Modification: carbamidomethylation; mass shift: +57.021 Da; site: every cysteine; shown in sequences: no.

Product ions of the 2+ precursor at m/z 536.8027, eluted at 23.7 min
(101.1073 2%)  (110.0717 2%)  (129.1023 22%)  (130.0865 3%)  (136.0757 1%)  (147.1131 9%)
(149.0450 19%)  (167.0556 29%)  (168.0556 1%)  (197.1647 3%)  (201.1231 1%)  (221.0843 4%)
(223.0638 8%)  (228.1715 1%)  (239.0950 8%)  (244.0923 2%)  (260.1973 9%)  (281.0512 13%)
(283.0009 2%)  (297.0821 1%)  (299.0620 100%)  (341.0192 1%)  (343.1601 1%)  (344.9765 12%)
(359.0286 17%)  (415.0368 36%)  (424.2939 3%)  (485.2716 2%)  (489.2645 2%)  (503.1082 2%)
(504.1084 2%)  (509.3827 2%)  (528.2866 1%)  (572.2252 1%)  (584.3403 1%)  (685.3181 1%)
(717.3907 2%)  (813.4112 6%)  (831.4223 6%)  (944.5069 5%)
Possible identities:
1. KLNEVNDLK (very likely, 90%)
Chemical formula: C46H81N13O16; Share of listed intensity explained: 20%; Protein match: Merozoite surface protein MSA180 (PF3D7_1014100, Q8IJQ4); Protein positions: 756-764; Protein's organism: Plasmodium falciparum; Observed mass: 1071.591 Da; Peptide ends: one end was not made by the enzyme; Order not fixed by the main ion series: N3-E4, N6-D7
Explained peaks: a1 = 101.1073, y1-H2O = 129.1023, y1-NH3 = 130.0865, y1 = 147.1131, y2 = 260.1973, b4 = 485.2716, y4 = 489.2645, precursor-NH3^2+ = 528.2866, b5 = 584.3403, b7 = 813.4112, y7 = 831.4223, y8 = 944.5069

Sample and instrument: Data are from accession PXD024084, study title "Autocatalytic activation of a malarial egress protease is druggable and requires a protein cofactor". Sample organism: Plasmodium falciparum 3D7. Schizont lysates were immunoprecipitated with anti-HA magnetic beads, separated by SDS-PAGE, and Coomassie bands were excised and digested in-gel with trypsin. Nano-LC on a C18 EasySpray column, DDA on an Orbitrap Fusion Lumos. Conditions of this sample: material: schizonts (in human erythrocytes); extract: anti-HA immunoprecipitate, SDS-PAGE gel band; fraction: gel band J. Enzyme: trypsin. MS/MS on Orbitrap Fusion Lumos, fragmentation by HCD.